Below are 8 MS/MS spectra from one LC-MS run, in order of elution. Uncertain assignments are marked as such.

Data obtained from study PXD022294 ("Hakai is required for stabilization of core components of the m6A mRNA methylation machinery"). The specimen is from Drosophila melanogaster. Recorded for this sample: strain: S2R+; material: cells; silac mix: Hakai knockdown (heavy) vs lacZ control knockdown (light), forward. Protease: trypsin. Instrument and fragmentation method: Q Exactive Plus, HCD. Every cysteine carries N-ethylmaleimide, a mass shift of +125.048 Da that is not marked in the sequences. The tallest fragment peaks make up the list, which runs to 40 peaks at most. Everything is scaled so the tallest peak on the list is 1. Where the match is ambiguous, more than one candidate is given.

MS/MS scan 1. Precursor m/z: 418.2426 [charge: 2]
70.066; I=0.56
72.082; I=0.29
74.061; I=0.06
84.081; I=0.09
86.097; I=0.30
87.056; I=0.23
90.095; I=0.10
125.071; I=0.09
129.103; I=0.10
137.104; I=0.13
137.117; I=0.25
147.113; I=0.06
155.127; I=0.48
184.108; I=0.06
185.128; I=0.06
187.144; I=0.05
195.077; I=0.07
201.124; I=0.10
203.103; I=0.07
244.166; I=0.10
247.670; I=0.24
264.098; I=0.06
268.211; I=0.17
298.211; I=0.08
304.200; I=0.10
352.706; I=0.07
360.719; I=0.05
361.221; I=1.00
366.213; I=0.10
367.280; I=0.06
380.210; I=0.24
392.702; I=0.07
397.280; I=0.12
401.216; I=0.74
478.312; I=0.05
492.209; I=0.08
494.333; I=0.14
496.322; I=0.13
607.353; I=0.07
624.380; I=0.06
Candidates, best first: {"NPQEVLK(+8.01)": 0.99}
Chemical formula: C30[13C]6H62N8[15N]2O12
Calculated mass: 834.4691 Da
Intensity explained: 56%
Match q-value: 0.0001
Observed mass: 834.471 Da
Fragment annotation:
70.066; I=0.56 P immonium
72.082; I=0.29 V immonium
74.061; I=0.06 none
84.081; I=0.09 none
86.097; I=0.30 L/I immonium
87.056; I=0.23 a1
90.095; I=0.10 none
125.071; I=0.09 none
129.103; I=0.10 none
137.104; I=0.13 none
137.117; I=0.25 y1-H2O
147.113; I=0.06 none
155.127; I=0.48 y1
184.108; I=0.06 a2
185.128; I=0.06 none
187.144; I=0.05 none
195.077; I=0.07 b2-NH3
201.124; I=0.10 none
203.103; I=0.07 none
244.166; I=0.10 none
247.670; I=0.24 none
264.098; I=0.06 none
268.211; I=0.17 y2
298.211; I=0.08 none
304.200; I=0.10 none
352.706; I=0.07 y6-NH3²⁺
360.719; I=0.05 none
361.221; I=1.00 y6²⁺
366.213; I=0.10 none
367.280; I=0.06 y3
380.210; I=0.24 none
392.702; I=0.07 none
397.280; I=0.12 none
401.216; I=0.74 none
478.312; I=0.05 y4-H2O
492.209; I=0.08 none
494.333; I=0.14 none
496.322; I=0.13 y4
607.353; I=0.07 y5-NH3
624.380; I=0.06 y5

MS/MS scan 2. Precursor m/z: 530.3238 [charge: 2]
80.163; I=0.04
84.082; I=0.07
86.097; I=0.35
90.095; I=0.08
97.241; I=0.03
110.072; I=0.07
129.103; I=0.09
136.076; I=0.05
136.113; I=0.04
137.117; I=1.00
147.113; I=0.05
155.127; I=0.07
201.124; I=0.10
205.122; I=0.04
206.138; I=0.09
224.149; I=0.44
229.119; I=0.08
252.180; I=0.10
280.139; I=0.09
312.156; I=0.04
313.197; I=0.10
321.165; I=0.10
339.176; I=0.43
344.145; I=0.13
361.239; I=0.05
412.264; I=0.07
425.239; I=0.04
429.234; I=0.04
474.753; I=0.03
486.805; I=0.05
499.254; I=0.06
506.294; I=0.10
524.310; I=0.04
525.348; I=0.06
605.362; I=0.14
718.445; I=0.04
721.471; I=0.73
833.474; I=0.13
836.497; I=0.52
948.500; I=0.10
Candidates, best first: {"SK(+8.01)DPVIVSAK(+8.01)": 0.99}
Chemical formula: C34[13C]12H82N8[15N]4O15
Calculated mass: 1058.6307 Da
Intensity explained: 70%
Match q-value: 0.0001
Observed mass: 1058.633 Da
Fragment annotation:
80.163; I=0.04 none
84.082; I=0.07 none
86.097; I=0.35 L/I immonium
90.095; I=0.08 none
97.241; I=0.03 none
110.072; I=0.07 none
129.103; I=0.09 none
136.076; I=0.05 none
136.113; I=0.04 none
137.117; I=1.00 y1-H2O
147.113; I=0.05 none
155.127; I=0.07 y1
201.124; I=0.10 none
205.122; I=0.04 none
206.138; I=0.09 b2-H2O
224.149; I=0.44 b2
229.119; I=0.08 none
252.180; I=0.10 none
280.139; I=0.09 none
312.156; I=0.04 internal DPV
313.197; I=0.10 y3
321.165; I=0.10 b3-H2O
339.176; I=0.43 b3
344.145; I=0.13 none
361.239; I=0.05 y7²⁺
412.264; I=0.07 y4
425.239; I=0.04 internal DPVI
429.234; I=0.04 none
474.753; I=0.03 none
486.805; I=0.05 y9²⁺
499.254; I=0.06 none
506.294; I=0.10 none
524.310; I=0.04 none
525.348; I=0.06 y5
605.362; I=0.14 none
718.445; I=0.04 none
721.471; I=0.73 y7
833.474; I=0.13 none
836.497; I=0.52 y8
948.500; I=0.10 none

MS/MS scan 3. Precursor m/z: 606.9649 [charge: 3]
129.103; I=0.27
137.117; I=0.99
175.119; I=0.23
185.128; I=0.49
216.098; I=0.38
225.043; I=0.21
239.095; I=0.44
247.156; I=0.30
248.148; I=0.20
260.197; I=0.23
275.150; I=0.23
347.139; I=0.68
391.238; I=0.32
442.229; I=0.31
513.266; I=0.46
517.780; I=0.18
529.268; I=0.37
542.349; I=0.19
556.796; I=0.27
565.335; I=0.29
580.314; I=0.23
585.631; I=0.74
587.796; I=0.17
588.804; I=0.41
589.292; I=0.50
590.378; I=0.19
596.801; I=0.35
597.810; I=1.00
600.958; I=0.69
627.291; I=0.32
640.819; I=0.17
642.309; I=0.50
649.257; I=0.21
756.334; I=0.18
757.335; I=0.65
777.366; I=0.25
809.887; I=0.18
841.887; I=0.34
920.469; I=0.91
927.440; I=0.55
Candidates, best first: {"K(+8.01)EM(+15.99)VDEK(+8.01)GLDEAAADR(+10.01)": 0.99}
Chemical formula: C54[13C]18H121N13[15N]8O30S
Calculated mass: 1817.8676 Da
Intensity explained: 44%
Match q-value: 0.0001
Observed mass: 1817.873 Da
Fragment annotation:
129.103; I=0.27 none
137.117; I=0.99 none
175.119; I=0.23 none
185.128; I=0.49 y1
216.098; I=0.38 none
225.043; I=0.21 none
239.095; I=0.44 none
247.156; I=0.30 none
248.148; I=0.20 b2-H2O
260.197; I=0.23 none
275.150; I=0.23 none
347.139; I=0.68 none
391.238; I=0.32 none
442.229; I=0.31 y4
513.266; I=0.46 y5
517.780; I=0.18 none
529.268; I=0.37 none
542.349; I=0.19 none
556.796; I=0.27 none
565.335; I=0.29 none
580.314; I=0.23 none
585.631; I=0.74 precursor-CH4SO³⁺
587.796; I=0.17 y11-H2O²⁺
588.804; I=0.41 none
589.292; I=0.50 b10²⁺
590.378; I=0.19 none
596.801; I=0.35 y11²⁺
597.810; I=1.00 none
600.958; I=0.69 precursor-H2O³⁺
627.291; I=0.32 b5
640.819; I=0.17 none
642.309; I=0.50 y6
649.257; I=0.21 none
756.334; I=0.18 b6
757.335; I=0.65 y7
777.366; I=0.25 y14²⁺
809.887; I=0.18 y15-CH4SO²⁺
841.887; I=0.34 y15²⁺
920.469; I=0.91 none
927.440; I=0.55 y9

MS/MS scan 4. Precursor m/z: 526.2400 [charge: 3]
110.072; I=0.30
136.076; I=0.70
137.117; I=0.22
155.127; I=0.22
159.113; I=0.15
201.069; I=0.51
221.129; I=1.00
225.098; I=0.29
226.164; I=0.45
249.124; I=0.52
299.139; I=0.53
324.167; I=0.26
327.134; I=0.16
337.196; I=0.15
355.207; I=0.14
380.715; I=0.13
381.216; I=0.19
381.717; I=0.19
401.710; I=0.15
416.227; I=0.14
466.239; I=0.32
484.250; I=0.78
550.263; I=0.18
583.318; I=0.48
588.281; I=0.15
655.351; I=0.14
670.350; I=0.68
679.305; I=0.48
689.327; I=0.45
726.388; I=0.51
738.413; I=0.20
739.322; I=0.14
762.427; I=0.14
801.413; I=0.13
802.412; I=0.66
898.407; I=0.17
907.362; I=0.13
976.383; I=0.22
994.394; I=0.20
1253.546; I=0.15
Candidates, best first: {"VSHPEECSVEEAK(+8.01)": 0.99}
Chemical formula: C59[13C]6H101N15[15N]2O26S
Calculated mass: 1575.6966 Da
Intensity explained: 48%
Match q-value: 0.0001
Observed mass: 1575.698 Da
Fragment annotation:
110.072; I=0.30 H immonium
136.076; I=0.70 none
137.117; I=0.22 y1-H2O
155.127; I=0.22 y1
159.113; I=0.15 a2
201.069; I=0.51 none
221.129; I=1.00 none
225.098; I=0.29 internal SH
226.164; I=0.45 y2
249.124; I=0.52 none
299.139; I=0.53 none
324.167; I=0.26 b3
327.134; I=0.16 none
337.196; I=0.15 y3-H2O
355.207; I=0.14 y3
380.715; I=0.13 none
381.216; I=0.19 none
381.717; I=0.19 none
401.710; I=0.15 none
416.227; I=0.14 none
466.239; I=0.32 y4-H2O
484.250; I=0.78 y4
550.263; I=0.18 b5
583.318; I=0.48 y5
588.281; I=0.15 none
655.351; I=0.14 none
670.350; I=0.68 y6
679.305; I=0.48 b6
689.327; I=0.45 none
726.388; I=0.51 none
738.413; I=0.20 none
739.322; I=0.14 y12²⁺
762.427; I=0.14 none
801.413; I=0.13 none
802.412; I=0.66 none
898.407; I=0.17 y7
907.362; I=0.13 b7
976.383; I=0.22 b8-H2O
994.394; I=0.20 b8
1253.546; I=0.15 y10

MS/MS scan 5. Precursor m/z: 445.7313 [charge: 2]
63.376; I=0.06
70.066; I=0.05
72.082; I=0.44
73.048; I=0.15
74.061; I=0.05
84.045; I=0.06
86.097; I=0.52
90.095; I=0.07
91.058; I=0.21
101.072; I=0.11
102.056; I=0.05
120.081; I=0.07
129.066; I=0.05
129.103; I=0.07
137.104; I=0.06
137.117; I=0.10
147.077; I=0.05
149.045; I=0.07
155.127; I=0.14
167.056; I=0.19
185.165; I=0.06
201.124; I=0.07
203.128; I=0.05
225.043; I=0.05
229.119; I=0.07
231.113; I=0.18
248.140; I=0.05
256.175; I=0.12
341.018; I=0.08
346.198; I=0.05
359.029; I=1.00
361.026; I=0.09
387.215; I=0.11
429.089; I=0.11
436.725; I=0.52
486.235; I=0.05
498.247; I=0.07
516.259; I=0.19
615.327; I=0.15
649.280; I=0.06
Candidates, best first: {"QFVEMTK(+8.01)": 0.99}
Chemical formula: C33[13C]6H63N7[15N]2O12S
Calculated mass: 889.4459 Da
Intensity explained: 40%
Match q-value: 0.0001
Observed mass: 889.448 Da
Fragment annotation:
63.376; I=0.06 none
70.066; I=0.05 none
72.082; I=0.44 V immonium
73.048; I=0.15 none
74.061; I=0.05 T immonium
84.045; I=0.06 E-H2O immonium
86.097; I=0.52 none
90.095; I=0.07 none
91.058; I=0.21 none
101.072; I=0.11 a1
102.056; I=0.05 E immonium
120.081; I=0.07 F immonium
129.066; I=0.05 none
129.103; I=0.07 none
137.104; I=0.06 none
137.117; I=0.10 y1-H2O
147.077; I=0.05 none
149.045; I=0.07 none
155.127; I=0.14 y1
167.056; I=0.19 none
185.165; I=0.06 none
201.124; I=0.07 none
203.128; I=0.05 none
225.043; I=0.05 none
229.119; I=0.07 none
231.113; I=0.18 none
248.140; I=0.05 a2
256.175; I=0.12 y2
341.018; I=0.08 none
346.198; I=0.05 none
359.029; I=1.00 none
361.026; I=0.09 none
387.215; I=0.11 y3
429.089; I=0.11 none
436.725; I=0.52 precursor-H2O²⁺
486.235; I=0.05 b4-H2O
498.247; I=0.07 y4-H2O
516.259; I=0.19 y4
615.327; I=0.15 y5
649.280; I=0.06 none

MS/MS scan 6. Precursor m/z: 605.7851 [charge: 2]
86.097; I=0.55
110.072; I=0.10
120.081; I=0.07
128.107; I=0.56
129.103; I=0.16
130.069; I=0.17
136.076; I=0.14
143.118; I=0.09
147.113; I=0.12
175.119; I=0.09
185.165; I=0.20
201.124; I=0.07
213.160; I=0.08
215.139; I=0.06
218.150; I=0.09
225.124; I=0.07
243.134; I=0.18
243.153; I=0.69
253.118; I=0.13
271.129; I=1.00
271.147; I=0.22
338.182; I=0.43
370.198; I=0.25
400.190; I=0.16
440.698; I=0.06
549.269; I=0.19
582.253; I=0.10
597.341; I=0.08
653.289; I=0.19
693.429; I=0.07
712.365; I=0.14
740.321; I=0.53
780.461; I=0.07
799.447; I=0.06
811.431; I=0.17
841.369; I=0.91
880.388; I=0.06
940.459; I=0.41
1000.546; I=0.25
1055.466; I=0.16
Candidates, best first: {"(+42.01)-LDVTSAEDYR": 0.85}
Chemical formula: C51H79N13O21
Calculated mass: 1209.5513 Da
Intensity explained: 58%
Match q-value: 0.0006
Observed mass: 1209.556 Da
Fragment annotation:
86.097; I=0.55 L/I immonium
110.072; I=0.10 none
120.081; I=0.07 none
128.107; I=0.56 a1
129.103; I=0.16 none
130.069; I=0.17 none
136.076; I=0.14 Y immonium
143.118; I=0.09 none
147.113; I=0.12 none
175.119; I=0.09 y1
185.165; I=0.20 none
201.124; I=0.07 internal VT
213.160; I=0.08 none
215.139; I=0.06 none
218.150; I=0.09 none
225.124; I=0.07 none
243.134; I=0.18 a2
243.153; I=0.69 none
253.118; I=0.13 b2-H2O
271.129; I=1.00 b2
271.147; I=0.22 none
338.182; I=0.43 y2
370.198; I=0.25 b3
400.190; I=0.16 none
440.698; I=0.06 none
549.269; I=0.19 none
582.253; I=0.10 y4
597.341; I=0.08 none
653.289; I=0.19 y5
693.429; I=0.07 none
712.365; I=0.14 none
740.321; I=0.53 y6
780.461; I=0.07 none
799.447; I=0.06 none
811.431; I=0.17 none
841.369; I=0.91 y7
880.388; I=0.06 none
940.459; I=0.41 none
1000.546; I=0.25 none
1055.466; I=0.16 y9

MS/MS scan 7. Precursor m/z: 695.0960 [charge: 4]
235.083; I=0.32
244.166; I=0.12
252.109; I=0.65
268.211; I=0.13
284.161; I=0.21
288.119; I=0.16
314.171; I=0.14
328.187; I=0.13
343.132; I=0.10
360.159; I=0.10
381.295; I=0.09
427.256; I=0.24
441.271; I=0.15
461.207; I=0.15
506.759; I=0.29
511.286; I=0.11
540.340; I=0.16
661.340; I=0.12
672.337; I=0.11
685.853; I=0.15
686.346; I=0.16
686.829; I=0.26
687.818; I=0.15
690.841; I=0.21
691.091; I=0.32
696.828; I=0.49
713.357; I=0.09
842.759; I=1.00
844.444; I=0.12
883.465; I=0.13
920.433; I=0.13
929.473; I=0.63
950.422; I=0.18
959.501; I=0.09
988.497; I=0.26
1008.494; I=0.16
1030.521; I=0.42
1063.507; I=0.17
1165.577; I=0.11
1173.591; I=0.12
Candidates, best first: {"NHPGLDKPEQIEGLESIEETREEK": 0.60}
Observed mass: 2776.355 Da
Fragment annotation:
235.083; I=0.32 b2-NH3
244.166; I=0.12 none
252.109; I=0.65 b2
268.211; I=0.13 none
284.161; I=0.21 none
288.119; I=0.16 none
314.171; I=0.14 none
328.187; I=0.13 none
343.132; I=0.10 none
360.159; I=0.10 none
381.295; I=0.09 none
427.256; I=0.24 none
441.271; I=0.15 none
461.207; I=0.15 none
506.759; I=0.29 none
511.286; I=0.11 internal PGLDK
540.340; I=0.16 none
661.340; I=0.12 none
672.337; I=0.11 none
685.853; I=0.15 none
686.346; I=0.16 none
686.829; I=0.26 none
687.818; I=0.15 none
690.841; I=0.21 precursor-NH3⁴⁺
691.091; I=0.32 precursor-NH3⁴⁺+i
696.828; I=0.49 none
713.357; I=0.09 none
842.759; I=1.00 y22³⁺
844.444; I=0.12 none
883.465; I=0.13 none
920.433; I=0.13 y7
929.473; I=0.63 b17²⁺
950.422; I=0.18 none
959.501; I=0.09 none
988.497; I=0.26 none
1008.494; I=0.16 y17²⁺
1030.521; I=0.42 none
1063.507; I=0.17 none
1165.577; I=0.11 none
1173.591; I=0.12 none

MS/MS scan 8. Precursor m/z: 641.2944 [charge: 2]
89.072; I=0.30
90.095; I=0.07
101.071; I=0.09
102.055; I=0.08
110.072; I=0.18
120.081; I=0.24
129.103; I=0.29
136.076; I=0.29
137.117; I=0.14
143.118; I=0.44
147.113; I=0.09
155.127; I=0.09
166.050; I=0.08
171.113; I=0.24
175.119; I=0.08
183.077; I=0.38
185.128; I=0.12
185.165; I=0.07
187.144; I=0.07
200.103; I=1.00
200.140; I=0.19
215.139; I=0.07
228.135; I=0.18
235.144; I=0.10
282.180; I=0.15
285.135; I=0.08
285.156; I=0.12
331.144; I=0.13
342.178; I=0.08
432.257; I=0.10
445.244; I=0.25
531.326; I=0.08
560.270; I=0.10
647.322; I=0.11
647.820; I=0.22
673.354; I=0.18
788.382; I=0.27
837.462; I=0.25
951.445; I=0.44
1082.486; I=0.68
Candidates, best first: {"AQMYDLDYPR(+10.01)": 0.99}
Chemical formula: C50[13C]6H82N10[15N]4O18S
Calculated mass: 1280.5735 Da
Intensity explained: 50%
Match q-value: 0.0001
Observed mass: 1280.574 Da
Fragment annotation:
89.072; I=0.30 none
90.095; I=0.07 none
101.071; I=0.09 Q immonium
102.055; I=0.08 none
110.072; I=0.18 none
120.081; I=0.24 none
129.103; I=0.29 none
136.076; I=0.29 Y immonium
137.117; I=0.14 none
143.118; I=0.44 none
147.113; I=0.09 none
155.127; I=0.09 none
166.050; I=0.08 none
171.113; I=0.24 none
175.119; I=0.08 none
183.077; I=0.38 b2-NH3
185.128; I=0.12 y1
185.165; I=0.07 none
187.144; I=0.07 none
200.103; I=1.00 b2
200.140; I=0.19 none
215.139; I=0.07 none
228.135; I=0.18 none
235.144; I=0.10 none
282.180; I=0.15 y2
285.135; I=0.08 none
285.156; I=0.12 none
331.144; I=0.13 b3
342.178; I=0.08 none
432.257; I=0.10 none
445.244; I=0.25 y3
531.326; I=0.08 none
560.270; I=0.10 y4
647.322; I=0.11 none
647.820; I=0.22 none
673.354; I=0.18 y5
788.382; I=0.27 y6
837.462; I=0.25 none
951.445; I=0.44 y7
1082.486; I=0.68 y8